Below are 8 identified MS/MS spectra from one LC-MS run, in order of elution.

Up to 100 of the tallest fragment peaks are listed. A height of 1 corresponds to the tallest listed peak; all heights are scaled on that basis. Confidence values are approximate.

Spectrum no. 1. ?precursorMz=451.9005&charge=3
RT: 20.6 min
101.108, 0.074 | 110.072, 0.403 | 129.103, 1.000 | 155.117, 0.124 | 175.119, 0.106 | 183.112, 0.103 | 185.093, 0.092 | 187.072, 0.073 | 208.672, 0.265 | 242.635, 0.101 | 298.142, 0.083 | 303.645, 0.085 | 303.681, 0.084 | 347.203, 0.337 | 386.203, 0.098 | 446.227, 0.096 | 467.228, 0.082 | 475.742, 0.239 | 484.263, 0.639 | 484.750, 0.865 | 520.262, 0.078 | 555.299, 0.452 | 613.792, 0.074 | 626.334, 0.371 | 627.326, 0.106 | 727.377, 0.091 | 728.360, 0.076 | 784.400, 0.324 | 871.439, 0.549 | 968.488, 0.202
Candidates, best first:
1) KADAPSGTAAHTAR, 99%
Error: -0.0 ppm
Intensity explained: 76%
Bond coverage: 10 of 13
Protein: 4-hydroxy-tetrahydrodipicolinate reductase (dapB, A0A9R0UBM0)
Measured neutral mass: 1352.680 Da
Peak labels: 484.750 is y(10)++, 484.263 is y(4), 871.439 is y(9), 555.299 is y(5), 110.072 is immonium H, 626.334 is y(6), 347.203 is y(3), 784.400 is y(8), 475.742 is y(10)-H2O++, 968.488 is y(10), 175.119 is y(1), 183.112 is b(2)-NH3, 242.635 is y(4)++, 386.203 is b(4), 446.227 is precursor-NH3+++, 185.093 is b(4)-NH3++, 727.377 is y(7), 298.142 is b(3)-NH3, 467.228 is y(4)-NH3, 520.262 is y(11)++, 728.360 is b(8), 101.108 is a(1), 187.072 is int. AD

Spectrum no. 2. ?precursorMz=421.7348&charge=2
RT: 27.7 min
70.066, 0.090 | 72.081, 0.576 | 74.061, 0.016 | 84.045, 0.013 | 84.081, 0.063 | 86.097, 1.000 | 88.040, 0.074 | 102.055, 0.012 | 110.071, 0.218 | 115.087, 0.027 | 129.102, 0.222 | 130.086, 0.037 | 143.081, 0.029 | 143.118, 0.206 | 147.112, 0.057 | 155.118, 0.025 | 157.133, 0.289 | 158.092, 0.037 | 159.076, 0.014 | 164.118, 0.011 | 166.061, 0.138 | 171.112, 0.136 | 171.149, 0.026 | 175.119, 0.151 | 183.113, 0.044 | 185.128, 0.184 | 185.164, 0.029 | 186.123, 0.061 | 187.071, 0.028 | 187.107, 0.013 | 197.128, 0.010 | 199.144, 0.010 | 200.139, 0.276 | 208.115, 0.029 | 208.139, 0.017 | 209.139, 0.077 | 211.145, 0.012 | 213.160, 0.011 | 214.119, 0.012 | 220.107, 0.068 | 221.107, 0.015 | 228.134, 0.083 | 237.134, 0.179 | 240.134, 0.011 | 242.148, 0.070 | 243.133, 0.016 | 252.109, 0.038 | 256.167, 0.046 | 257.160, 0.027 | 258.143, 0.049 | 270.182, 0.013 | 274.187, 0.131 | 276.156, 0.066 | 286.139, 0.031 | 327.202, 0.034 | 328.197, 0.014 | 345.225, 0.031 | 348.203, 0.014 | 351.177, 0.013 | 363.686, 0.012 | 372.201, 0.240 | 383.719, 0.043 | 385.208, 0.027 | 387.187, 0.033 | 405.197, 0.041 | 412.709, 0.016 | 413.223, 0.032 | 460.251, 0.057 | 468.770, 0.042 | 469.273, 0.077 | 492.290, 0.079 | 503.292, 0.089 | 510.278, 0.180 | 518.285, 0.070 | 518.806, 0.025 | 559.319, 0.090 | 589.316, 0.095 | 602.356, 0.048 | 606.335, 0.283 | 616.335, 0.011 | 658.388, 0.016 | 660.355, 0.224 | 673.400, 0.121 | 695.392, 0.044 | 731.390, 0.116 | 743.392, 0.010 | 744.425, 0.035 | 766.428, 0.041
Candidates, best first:
1) VHNFGIR, 98%
Error: -1.0 ppm
Intensity explained: 45%
Bond coverage: 5 of 6
Protein: Transketolase (RAM_03330, A0A9R0NR95)
Measured neutral mass: 841.455 Da
Peak labels: 86.097 is immonium L/I, 72.081 is immonium V, 606.335 is y(5), 372.201 is y(6)++, 110.071 is immonium H, 143.118 is int. GI-CO, 237.134 is b(2), 175.119 is y(1), 171.112 is int. GI, 492.290 is y(4), 209.139 is a(2), 252.109 is int. HN, 158.092 is y(1)-NH3, 413.223 is precursor-NH3++, 345.225 is y(3), 328.197 is y(3)-NH3, 351.177 is b(3), 363.686 is y(6)-NH3++, 743.392 is y(6)
Likely also present: ADVVADVR, 2+, precursor 422.73. Ions: 187.071 is b(2), 274.187 is y(2), 286.139 is b(3), 385.208 is b(4), 460.251 is y(4), 559.319 is y(5), 658.388 is y(6)

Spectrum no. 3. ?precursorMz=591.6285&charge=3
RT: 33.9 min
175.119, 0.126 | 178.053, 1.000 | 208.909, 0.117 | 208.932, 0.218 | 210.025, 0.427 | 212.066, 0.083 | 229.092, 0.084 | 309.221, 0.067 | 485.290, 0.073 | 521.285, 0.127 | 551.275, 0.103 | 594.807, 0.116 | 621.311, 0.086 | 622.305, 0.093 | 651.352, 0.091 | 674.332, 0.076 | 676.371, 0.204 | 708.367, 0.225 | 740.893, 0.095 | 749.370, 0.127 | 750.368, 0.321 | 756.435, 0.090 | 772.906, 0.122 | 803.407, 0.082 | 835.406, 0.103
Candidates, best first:
1) NNENLM[+15.9949]VLSGAEPGRR, 90%
Error: +0.1 ppm
Intensity explained: 32%
Bond coverage: 7 of 15
Protein: histidine kinase (RAM_12665, A0A9R0U7W1)
Measured neutral mass: 1771.864 Da
Peak labels: 708.367 is y(13)++, 676.371 is y(13)-CH4SO++, 521.285 is y(10)++, 175.119 is y(1), 772.906 is y(14)++, 594.807 is y(11)++, 740.893 is y(14)-CH4SO++, 651.352 is y(12)++, 229.092 is b(2), 212.066 is b(2)-NH3, 485.290 is y(4)

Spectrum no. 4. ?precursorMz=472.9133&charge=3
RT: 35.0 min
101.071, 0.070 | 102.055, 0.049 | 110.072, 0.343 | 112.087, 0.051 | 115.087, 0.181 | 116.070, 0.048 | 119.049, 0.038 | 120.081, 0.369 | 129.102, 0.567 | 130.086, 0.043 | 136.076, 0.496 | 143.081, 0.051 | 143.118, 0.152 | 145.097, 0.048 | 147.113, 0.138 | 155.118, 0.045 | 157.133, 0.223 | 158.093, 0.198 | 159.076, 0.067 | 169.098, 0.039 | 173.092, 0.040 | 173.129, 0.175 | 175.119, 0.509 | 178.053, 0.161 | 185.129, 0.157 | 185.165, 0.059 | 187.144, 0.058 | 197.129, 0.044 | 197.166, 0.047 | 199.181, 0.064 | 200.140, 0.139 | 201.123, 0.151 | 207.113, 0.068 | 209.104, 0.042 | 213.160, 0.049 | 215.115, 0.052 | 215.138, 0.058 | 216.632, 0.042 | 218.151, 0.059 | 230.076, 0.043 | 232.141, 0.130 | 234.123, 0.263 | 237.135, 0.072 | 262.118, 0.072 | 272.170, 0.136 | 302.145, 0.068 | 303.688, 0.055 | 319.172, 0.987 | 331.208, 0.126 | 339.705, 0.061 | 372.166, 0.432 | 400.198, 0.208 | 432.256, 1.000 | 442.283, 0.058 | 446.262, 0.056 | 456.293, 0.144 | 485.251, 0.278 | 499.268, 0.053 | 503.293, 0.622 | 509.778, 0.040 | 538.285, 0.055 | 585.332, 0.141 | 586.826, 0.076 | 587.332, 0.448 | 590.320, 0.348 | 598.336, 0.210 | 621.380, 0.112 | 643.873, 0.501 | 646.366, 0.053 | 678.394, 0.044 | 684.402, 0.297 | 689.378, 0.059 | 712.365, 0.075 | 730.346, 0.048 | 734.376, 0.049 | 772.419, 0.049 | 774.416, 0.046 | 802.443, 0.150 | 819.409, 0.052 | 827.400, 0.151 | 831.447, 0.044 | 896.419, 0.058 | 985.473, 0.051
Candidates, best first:
1) YAHIINDSALSGR, 99%
Error: +1.7 ppm
Intensity explained: 55%
Bond coverage: 9 of 12
Protein: Acyl-CoA dehydrogenase (RAM_36835, A0A9R0UCF1)
Measured neutral mass: 1415.718 Da
Peak labels: 432.256 is y(4), 319.172 is y(3), 503.293 is y(5), 175.119 is y(1), 136.076 is immonium Y, 372.166 is b(3), 590.320 is y(6), 110.072 is immonium H, 485.251 is b(4), 234.123 is b(4)-H2O++, 157.133 is int. AL-CO, 598.336 is b(5), 158.093 is y(1)-NH3, 173.129 is int. LS-CO, 185.129 is int. AL, 827.400 is b(7), 201.123 is int. LS, 232.141 is y(2), 302.145 is y(3)-NH3, 207.113 is a(2), 159.076 is int. SA, 896.419 is b(8)-H2O, 215.115 is y(2)-NH3, 112.087 is immonium R-NH3, 985.473 is b(9), 230.076 is int. ND, 209.104 is int. AH, 216.632 is y(4)++

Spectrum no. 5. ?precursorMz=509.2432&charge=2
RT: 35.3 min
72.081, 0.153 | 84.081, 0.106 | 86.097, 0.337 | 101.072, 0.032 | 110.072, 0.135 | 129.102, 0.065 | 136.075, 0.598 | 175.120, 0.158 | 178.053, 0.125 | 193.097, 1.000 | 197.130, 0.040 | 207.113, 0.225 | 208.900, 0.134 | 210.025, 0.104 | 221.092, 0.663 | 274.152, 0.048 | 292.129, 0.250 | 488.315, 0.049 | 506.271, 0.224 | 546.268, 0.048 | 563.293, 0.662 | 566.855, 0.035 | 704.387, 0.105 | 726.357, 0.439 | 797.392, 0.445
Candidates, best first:
1) GYAYGPSFR, 99%
Error: +0.3 ppm
Intensity explained: 73%
Bond coverage: 5 of 8
Protein: 6-deoxyerythronolide-B synthase (RAM_03175, A0A9R0NRA2)
Measured neutral mass: 1016.472 Da
Peak labels: 193.097 is a(2), 221.092 is b(2), 563.293 is y(5), 136.075 is immonium Y, 797.392 is y(7), 726.357 is y(6), 292.129 is b(3), 506.271 is y(4), 175.120 is y(1), 546.268 is y(5)-NH3

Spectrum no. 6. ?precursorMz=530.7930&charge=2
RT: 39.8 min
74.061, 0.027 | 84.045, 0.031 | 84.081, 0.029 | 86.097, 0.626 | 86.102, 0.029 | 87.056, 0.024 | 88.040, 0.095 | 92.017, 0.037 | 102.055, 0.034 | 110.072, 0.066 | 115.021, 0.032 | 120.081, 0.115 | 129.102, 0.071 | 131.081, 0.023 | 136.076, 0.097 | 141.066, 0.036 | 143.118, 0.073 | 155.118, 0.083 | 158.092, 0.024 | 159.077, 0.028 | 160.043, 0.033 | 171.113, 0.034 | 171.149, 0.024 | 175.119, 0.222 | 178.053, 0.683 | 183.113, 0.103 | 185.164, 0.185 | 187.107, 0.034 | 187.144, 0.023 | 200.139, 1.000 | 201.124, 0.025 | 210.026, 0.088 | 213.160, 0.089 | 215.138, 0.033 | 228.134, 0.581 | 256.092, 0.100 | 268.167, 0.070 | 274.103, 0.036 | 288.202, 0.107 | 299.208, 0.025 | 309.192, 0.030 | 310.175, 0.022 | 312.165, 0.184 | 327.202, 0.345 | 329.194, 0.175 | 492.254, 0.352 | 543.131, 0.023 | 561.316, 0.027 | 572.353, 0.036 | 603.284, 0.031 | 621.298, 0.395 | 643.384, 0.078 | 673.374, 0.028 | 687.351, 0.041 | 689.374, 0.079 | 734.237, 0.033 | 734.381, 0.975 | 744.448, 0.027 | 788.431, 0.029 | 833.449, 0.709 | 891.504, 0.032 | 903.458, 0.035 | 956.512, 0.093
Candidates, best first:
1) NLVLEYPGR, 99%
Error: +0.1 ppm
Intensity explained: 70%
Bond coverage: 6 of 8
Protein: Dipeptide/oligopeptide/nickel ABC transporter ATPase (RAM_41225, A0A9R0P5P4)
Measured neutral mass: 1059.571 Da
Peak labels: 200.139 is a(2), 734.381 is y(6), 833.449 is y(7), 86.097 is immonium L/I, 228.134 is b(2), 621.298 is y(5), 492.254 is y(4), 327.202 is b(3), 175.119 is y(1), 185.164 is int. LV-CO, 312.165 is y(3)-NH3, 329.194 is y(3), 136.076 is immonium Y, 213.160 is int. LV, 102.055 is immonium E, 603.284 is y(5)-H2O, 84.045 is immonium E-H2O, 309.192 is b(3)-H2O, 299.208 is a(3), 87.056 is a(1), 158.092 is y(1)-NH3, 310.175 is b(3)-NH3

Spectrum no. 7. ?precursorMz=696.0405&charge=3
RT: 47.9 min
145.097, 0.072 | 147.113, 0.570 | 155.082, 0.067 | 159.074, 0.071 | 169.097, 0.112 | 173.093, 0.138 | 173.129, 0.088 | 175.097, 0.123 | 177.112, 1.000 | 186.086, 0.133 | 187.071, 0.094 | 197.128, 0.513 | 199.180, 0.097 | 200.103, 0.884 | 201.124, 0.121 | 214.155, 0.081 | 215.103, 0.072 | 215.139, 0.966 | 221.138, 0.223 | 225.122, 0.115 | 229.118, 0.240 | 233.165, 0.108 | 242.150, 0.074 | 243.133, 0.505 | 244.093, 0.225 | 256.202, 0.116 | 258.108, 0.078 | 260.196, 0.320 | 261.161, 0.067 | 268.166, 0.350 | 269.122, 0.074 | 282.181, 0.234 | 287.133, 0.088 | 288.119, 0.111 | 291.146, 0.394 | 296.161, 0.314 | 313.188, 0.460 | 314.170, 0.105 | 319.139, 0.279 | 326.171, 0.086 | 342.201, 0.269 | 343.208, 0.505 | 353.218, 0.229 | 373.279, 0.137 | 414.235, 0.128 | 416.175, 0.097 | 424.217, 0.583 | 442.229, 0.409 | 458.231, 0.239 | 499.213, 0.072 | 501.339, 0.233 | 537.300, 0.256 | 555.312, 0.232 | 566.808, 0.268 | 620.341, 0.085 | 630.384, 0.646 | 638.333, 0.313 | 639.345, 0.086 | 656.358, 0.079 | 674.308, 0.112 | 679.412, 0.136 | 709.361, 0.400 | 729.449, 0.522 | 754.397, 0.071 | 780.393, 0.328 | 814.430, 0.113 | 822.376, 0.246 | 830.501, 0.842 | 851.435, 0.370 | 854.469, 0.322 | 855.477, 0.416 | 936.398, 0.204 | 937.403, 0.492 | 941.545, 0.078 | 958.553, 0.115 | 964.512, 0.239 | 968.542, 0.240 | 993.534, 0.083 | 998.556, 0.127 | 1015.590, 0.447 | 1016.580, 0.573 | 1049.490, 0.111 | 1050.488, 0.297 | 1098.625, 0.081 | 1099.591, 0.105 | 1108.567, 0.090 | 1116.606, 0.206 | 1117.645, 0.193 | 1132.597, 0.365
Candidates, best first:
1) ELAQITADQTGQTVEQIIK, 99%
Error: +2.1 ppm
Intensity explained: 37%
Bond coverage: 13 of 18
Protein: ATP-dependent Clp protease proteolytic subunit (clpP, A0A9R0UC01)
Measured neutral mass: 2085.100 Da
Peak labels: 215.139 is a(2), 830.501 is y(7), 630.384 is y(5), 424.217 is b(4)-H2O, 147.113 is y(1), 729.449 is y(6), 243.133 is b(2), 313.188 is int. LAQ, 442.229 is b(4), 260.196 is y(2), 296.161 is b(3)-H2O, 537.300 is b(5)-H2O, 501.339 is y(4), 555.312 is b(5), 373.279 is y(3), 414.235 is a(4), 998.556 is y(9)-NH3, 225.122 is b(2)-H2O, 958.553 is y(8), 814.430 is y(15)-NH3++, 288.119 is int. TAD, 314.170 is b(3), 1099.591 is y(10)-NH3, 416.175 is int. TADQ, 287.133 is int. QTG, 1098.625 is y(10)-H2O, 656.358 is b(6), 269.122 is int. QTG-H2O
Likely also present: IDIIDFSEDPAR, 2+, precursor 695.85. Ions: 229.118 is b(2), 342.201 is b(3), 343.208 is y(3), 674.308 is y(6), 936.398 is y(8), 1049.490 is y(9)

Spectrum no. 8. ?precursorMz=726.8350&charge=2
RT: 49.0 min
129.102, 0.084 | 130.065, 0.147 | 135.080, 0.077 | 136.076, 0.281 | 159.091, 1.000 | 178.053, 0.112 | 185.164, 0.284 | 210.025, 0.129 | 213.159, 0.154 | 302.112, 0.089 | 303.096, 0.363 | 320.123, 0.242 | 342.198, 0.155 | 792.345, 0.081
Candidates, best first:
1) VIEYQSGGALDWD, 90%
Error: -1.0 ppm
Intensity explained: 69%
Bond coverage: 3 of 12
Protein: Ribonucleoside-diphosphate reductase subunit beta (RAM_14630, A0A9R0U860)
Measured neutral mass: 1451.655 Da
Peak labels: 159.091 is immonium W, 185.164 is a(2), 136.076 is immonium Y, 320.123 is y(2), 342.198 is b(3), 213.159 is b(2), 302.112 is y(2)-H2O

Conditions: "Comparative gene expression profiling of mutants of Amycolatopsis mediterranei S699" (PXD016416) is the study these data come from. Sample organism: Amycolatopsis mediterranei S699. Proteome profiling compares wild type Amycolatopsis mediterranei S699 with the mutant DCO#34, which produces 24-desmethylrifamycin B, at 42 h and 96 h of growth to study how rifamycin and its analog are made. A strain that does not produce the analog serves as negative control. The proteins had been digested by trypsin. MS/MS acquired on Q Exactive.